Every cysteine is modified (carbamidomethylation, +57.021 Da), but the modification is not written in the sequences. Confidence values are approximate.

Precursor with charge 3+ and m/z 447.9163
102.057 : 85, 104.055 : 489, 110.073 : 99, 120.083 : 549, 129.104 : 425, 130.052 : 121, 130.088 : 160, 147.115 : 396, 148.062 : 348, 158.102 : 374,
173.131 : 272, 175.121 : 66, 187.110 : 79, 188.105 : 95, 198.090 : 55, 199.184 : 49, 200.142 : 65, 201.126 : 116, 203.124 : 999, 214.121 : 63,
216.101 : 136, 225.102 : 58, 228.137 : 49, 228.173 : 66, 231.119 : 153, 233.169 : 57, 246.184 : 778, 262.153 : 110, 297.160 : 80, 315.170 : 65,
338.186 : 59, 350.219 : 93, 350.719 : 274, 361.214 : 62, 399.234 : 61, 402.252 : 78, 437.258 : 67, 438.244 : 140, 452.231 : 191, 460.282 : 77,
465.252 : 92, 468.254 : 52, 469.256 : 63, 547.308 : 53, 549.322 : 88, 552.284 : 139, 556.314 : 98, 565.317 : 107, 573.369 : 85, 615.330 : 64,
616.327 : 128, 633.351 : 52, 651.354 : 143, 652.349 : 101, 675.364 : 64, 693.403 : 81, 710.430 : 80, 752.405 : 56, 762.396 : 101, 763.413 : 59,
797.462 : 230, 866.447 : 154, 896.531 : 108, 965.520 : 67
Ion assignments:
147.115  y1
246.184  y2
361.214  y3
460.282  y4
573.369  y5
710.430  y6
797.462  y7
399.234  y7²⁺
896.531  y8
556.314  y10²⁺
231.119  b2
129.104  y1-H2O
130.088  y1-NH3
228.173  y2-H2O
693.403  y6-NH3
547.308  y10-H2O²⁺
203.124  a2
173.131  int(TV-CO)
187.110  int(VS)
188.105  int(NT-CO)
198.090  int(NT-H2O)
201.126  int(TV)
214.121  int(VN)
216.101  int(NT)
225.102  int(SH)
297.160  int(VNT-H2O)
315.170  int(VNT)
338.186  int(SHL)
437.258  int(VSHL)
465.252  int(HLVD)
104.055  M immonium
110.073  H immonium
Best match: MVNTVSHLVDVK
Assignment confidence: 99%
Elemental formula: C58H100N16O18S; Backbone bonds with an ion: 9 of 11; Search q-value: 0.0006; Source protein: Large ribosomal subunit protein uL30 (rpmD, A0AAW9JSG0); Protein's organism: Carnobacterium maltaromaticum; Residues the ladder does not order: M1-V2, N3-T4

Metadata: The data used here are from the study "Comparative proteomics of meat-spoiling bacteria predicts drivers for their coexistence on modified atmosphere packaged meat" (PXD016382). The proteins were cleaved with trypsin. MS/MS on Q Exactive HF-X, fragmentation by HCD.